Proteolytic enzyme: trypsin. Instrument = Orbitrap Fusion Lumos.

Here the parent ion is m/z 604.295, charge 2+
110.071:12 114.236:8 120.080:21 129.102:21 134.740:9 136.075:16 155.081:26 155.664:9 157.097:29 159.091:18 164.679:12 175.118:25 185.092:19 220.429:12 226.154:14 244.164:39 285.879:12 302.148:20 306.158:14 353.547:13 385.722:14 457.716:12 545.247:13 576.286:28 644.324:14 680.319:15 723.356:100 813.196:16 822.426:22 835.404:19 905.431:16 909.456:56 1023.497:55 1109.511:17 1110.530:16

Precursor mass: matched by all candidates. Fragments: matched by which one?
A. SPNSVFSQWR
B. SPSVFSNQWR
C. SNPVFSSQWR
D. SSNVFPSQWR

Answer: A
b and y ions matched in the spectrum: 7 for A, 3 for B, 3 for C and 2 for D.

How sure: 0.99
Interpreted peaks: y1 at 175.118, y4 at 576.286, y5 at 723.356, y6 at 822.426, y7 at 909.456, y8 at 1023.497, b2 at 185.092, a2 at 157.097, Imm-F at 120.080, Imm-W at 159.091